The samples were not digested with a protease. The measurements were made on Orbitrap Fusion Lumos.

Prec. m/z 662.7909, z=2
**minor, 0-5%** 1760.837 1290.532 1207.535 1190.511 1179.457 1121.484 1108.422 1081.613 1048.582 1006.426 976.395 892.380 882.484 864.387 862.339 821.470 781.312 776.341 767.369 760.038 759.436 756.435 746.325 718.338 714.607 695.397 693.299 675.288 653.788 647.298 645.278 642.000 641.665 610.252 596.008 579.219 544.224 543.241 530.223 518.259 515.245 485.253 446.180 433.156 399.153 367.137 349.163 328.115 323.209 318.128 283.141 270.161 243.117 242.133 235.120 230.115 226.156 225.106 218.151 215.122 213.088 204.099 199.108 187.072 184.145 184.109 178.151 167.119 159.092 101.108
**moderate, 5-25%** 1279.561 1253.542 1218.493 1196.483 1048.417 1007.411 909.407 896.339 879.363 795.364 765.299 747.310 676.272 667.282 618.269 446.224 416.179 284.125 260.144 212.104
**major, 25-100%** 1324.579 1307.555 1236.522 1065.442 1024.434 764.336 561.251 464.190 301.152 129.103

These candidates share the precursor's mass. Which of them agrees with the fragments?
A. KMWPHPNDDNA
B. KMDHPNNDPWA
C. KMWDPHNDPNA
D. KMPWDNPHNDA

C, KMWDPHNDPNA.

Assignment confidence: 0.99
Annotated peaks:
204.099  y2
301.152  y3
416.179  y4
530.223  y5
667.282  y6
764.336  y7
879.363  y8
1065.442  y9
1196.483  y10
260.144  b2
446.224  b3
561.251  b4
795.364  b6
909.407  b7
1024.434  b8
1121.484  b9
618.269  b10²⁺
187.072  y2-NH3
283.141  y3-H2O
284.125  y3-NH3
399.153  y4-NH3
746.325  y7-H2O
747.310  y7-NH3
862.339  y8-NH3
1048.417  y9-NH3
1179.457  y10-NH3
242.133  b2-H2O
243.117  b2-NH3
543.241  b4-H2O
544.224  b4-NH3
892.380  b7-NH3
1006.426  b8-H2O
1007.411  b8-NH3
1218.493  b10-NH3
101.108  a1
767.369  a6
653.788  precursor-H2O²⁺
1324.579  precursor
184.109  internal PN-CO
212.104  internal PN
213.088  internal DP
235.120  internal PH
318.128  internal MW
349.163  internal PHN
367.137  internal HND
433.156  internal MWD
464.190  internal DPHN
675.288  internal PHNDPN
159.092  Imm-W